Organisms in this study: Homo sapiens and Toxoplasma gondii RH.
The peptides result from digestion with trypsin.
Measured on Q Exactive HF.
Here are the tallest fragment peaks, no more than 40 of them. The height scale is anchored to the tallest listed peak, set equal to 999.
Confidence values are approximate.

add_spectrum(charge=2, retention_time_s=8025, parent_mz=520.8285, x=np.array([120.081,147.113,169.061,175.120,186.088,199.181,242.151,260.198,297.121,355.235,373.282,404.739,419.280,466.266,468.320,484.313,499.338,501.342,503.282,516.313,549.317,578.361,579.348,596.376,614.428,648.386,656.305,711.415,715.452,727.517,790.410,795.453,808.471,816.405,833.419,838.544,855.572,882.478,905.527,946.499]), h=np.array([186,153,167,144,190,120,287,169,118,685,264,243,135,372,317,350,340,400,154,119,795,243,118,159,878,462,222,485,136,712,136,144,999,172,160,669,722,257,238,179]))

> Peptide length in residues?
It contains 9 residues.

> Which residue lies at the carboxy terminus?
Lysine, written K.

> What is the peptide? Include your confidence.
GQQLLQLIK, probability 99%

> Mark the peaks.
614.428 (y5), 855.572 (y7), 727.517 (y6), 355.235 (int QLL), 838.544 (y7-NH3), 501.342 (y4), 484.313 (y4-NH3), 468.320 (int LLQL), 373.282 (y3), 186.088 (b2), 260.198 (y2), 169.061 (b2-NH3), 147.113 (y1), 297.121 (b3-NH3)

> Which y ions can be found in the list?
y1, y2, y3, y4, y5, y6 and y7.

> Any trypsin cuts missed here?
It has none.